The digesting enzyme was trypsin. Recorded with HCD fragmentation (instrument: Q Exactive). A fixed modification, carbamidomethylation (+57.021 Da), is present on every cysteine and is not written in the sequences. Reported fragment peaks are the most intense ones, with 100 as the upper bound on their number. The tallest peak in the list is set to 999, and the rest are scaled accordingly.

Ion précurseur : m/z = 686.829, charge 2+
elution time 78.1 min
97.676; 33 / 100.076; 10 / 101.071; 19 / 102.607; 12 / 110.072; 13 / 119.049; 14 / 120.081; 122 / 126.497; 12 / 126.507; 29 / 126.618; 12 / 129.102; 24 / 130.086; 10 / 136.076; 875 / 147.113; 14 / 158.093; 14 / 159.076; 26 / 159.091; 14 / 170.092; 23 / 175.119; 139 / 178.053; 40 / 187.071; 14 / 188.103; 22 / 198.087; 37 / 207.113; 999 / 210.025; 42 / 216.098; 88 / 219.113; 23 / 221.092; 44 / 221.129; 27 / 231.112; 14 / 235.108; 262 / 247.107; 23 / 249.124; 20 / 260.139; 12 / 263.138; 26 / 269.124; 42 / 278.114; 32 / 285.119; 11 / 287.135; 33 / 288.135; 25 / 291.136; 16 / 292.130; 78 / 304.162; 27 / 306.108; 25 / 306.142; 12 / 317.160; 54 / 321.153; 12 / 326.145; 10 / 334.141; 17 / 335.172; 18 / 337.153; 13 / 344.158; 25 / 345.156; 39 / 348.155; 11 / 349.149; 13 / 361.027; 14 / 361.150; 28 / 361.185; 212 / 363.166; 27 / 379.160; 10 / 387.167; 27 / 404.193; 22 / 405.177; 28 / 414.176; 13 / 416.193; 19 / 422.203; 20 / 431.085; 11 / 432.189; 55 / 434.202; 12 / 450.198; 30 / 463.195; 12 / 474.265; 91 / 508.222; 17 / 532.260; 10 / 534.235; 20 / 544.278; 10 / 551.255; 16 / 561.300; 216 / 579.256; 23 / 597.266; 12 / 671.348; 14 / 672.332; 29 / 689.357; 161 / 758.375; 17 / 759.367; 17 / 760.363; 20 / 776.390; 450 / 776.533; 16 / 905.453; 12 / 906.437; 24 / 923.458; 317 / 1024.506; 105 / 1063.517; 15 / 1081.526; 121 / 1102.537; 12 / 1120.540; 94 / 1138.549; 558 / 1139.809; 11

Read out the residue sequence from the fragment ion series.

For the precursor at m/z 686.829 in charge state 2+, the neutral mass is 1371.643 Da.

We read the y series from the C-terminus, starting from water plus a proton (19.018):
y1 175.119: +156.101 = R
y2 304.162: +129.043 = E
y3 361.185: +57.023 = G
y4 474.265: +113.080 = L/I
y5 561.300: +87.035 = S
y6 689.357: +128.057 = Q
y7 776.390: +87.033 = S
y8 923.458: +147.068 = F
y9 1024.506: +101.048 = T
y10 1081.526: +57.020 = G
y11 1138.549: +57.023 = G
Going from the last y ion to the whole peptide (MH+): 234.10 = a gap that fits A + Y, or F + S, or H + P (order open)

b series from the N-terminal end, starting value H+ (1.007):
b2 235.108: +234.101 = a gap that fits A + Y, or F + S, or H + P (order open)
b3 292.130: +57.022 = G
b4 349.149: +57.019 = G
b5 450.198: +101.049 = T
b6 597.266: +147.068 = F

What the steps support is <gap 234.101>GGTFSQSLGER; they leave the rest open. L = Leu or Ile.

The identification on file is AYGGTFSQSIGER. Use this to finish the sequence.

The gap of 234.101 is AY, calculated 234.100.
Whole peptide: calculated 1371.642 Da, measured 1371.643.

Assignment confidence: 99%
Ions assigned: Imm-Q at 101.071; Imm-F at 120.081; Imm-Y at 136.076; y1-NH3 at 158.093; int(GT) at 159.076; y1 at 175.119; int(GE) at 187.071; int(SQ-CO) at 188.103; int(SQ-H2O) at 198.087; a2 at 207.113; int(SQ) at 216.098; int(YG) at 221.092; int(TF-CO) at 221.129; int(TF-H2O) at 231.112; b2 at 235.108; int(TF) at 249.124; int(YGG) at 278.114; y2-NH3 at 287.135; int(GTF-H2O) at 288.135; b3 at 292.130; y2 at 304.162; int(GTF) at 306.142; a4 at 321.153; y3-NH3 at 344.158; int(FSQ-H2O) at 345.156; b4 at 349.149; y3 at 361.185; int(FSQ) at 363.166; int(YGGT) at 379.160; a5 at 422.203; b5-H2O at 432.189; b5 at 450.198; y4 at 474.265; y10-H2O 2+ at 532.260; y5-NH3 at 544.278; y5 at 561.300; b6-H2O at 579.256; b6 at 597.266; y6-H2O at 671.348; y6-NH3 at 672.332; y6 at 689.357; y7-H2O at 758.375; y7-NH3 at 759.367; y7 at 776.390; y8-H2O at 905.453; y8-NH3 at 906.437; y8 at 923.458; y9 at 1024.506; y10-H2O at 1063.517; y10 at 1081.526; y11-H2O at 1120.540; y11 at 1138.549